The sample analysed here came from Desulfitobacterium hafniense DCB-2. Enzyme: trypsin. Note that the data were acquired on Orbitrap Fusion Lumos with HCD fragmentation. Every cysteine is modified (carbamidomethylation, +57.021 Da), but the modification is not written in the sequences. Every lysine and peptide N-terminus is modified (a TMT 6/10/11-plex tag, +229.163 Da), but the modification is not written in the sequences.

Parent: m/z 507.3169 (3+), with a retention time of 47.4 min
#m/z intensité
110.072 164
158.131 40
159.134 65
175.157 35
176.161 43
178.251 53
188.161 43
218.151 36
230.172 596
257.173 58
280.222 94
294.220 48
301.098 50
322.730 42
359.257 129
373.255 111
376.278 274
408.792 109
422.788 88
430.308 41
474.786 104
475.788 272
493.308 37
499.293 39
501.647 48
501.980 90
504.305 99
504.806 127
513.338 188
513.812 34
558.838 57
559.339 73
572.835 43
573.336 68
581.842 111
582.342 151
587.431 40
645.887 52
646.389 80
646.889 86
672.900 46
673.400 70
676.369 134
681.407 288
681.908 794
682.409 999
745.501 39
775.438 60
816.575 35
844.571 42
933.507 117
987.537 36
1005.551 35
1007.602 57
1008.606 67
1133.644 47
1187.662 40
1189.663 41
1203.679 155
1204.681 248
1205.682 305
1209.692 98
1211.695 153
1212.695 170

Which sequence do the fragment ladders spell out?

The precursor ion at m/z 507.3169 carries charge 3+, so its neutral mass is 1518.929 Da.

Take water plus a proton (19.018) as the start and read the y series from the C-terminus:
y1 376.278: +357.260 = K(+229.16)
y2 513.338: +137.060 = H
y3 676.369: +163.031 = M(+31.99)
y4 775.438: +99.069 = V
y6 933.507: +158.069 = a gap consistent with A + S, or G + T
Intact peptide (MH+) less the final y ion: 586.43 = K(+229.16) with the terminal +229.16

b-ion series, N-terminus onward, starting at 1.007 (a proton):
b1 587.431: +586.424 = K(+229.16) with the terminal +229.16
b3 745.501: +158.070 = a gap consistent with A + S, or G + T
b4 844.571: +99.070 = V
b5 1007.602: +163.031 = M(+31.99)
Spacing between the final b ion and MH+ minus water: 494.32 = a gap consistent with H + K(+229.16)

Together the steps give K[158.070 Da]VM(diox)HK, with each open stretch written as its mass.

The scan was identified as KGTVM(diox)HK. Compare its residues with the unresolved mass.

158.070 Da is GT, whose residues add up to 158.069.
Peptide mass: 1518.916 Da (calculated).

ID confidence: strong
Ions assigned:
* 110.072 = imm. H
* 230.172 = cleaved tag
* 257.173 = y2 2+
* 294.220 = b1 2+
* 322.730 = b2 2+
* 373.255 = b3 2+
* 376.278 = y1
* 422.788 = b4 2+
* 504.305 = b5 2+
* 513.338 = y2
* 572.835 = b6 2+
* 587.431 = b1
* 676.369 = y3
* 745.501 = b3
* 775.438 = y4
* 816.575 = a4
* 844.571 = b4
* 933.507 = y6
* 1007.602 = b5
* 1008.606 = b5 iso1